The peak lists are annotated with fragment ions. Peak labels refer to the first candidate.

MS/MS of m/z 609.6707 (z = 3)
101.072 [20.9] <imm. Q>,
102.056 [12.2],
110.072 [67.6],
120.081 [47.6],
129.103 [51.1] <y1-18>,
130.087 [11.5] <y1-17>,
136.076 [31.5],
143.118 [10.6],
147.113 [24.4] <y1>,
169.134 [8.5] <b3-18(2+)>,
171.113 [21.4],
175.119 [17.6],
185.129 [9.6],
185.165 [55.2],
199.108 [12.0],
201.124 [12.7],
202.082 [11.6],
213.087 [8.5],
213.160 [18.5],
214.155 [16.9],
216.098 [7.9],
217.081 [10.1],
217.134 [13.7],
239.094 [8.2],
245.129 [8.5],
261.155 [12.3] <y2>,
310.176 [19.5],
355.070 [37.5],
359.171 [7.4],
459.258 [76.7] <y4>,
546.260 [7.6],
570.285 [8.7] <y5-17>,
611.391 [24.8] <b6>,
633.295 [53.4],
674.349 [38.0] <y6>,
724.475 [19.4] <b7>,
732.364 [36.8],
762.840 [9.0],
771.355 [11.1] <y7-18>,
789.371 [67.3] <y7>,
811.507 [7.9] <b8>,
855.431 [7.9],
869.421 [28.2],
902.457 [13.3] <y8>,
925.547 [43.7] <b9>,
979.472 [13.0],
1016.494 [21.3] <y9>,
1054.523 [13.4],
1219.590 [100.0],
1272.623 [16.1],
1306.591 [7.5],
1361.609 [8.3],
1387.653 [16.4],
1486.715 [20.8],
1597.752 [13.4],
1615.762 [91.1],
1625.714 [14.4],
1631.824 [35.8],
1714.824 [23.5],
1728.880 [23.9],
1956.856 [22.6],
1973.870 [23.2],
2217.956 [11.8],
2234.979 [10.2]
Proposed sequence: KLIQGALSNLDSQPTNK, probability 99%
Mods: none
Chemical formula: C78H135N23O27
Theoretical neutral mass: 1825.9898 Da
Precursor error: +0.3 ppm
Matched intensity: 30%
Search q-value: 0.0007
Protein: Nucleolar protein 8 (NOL8, A0A8V1A7W3)
Measured neutral mass: 1825.990 Da
Order not fixed by the main ion series: K1-A6, S12-Q13, P14-T15

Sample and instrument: Material from Gallus gallus was analysed. The sample: material: mitotic chromosome scaffold; silac mix: SMC2 on versus SMC2 off. Peptides were produced with trypsin as the protease. Instrument | LTQ Orbitrap Velos.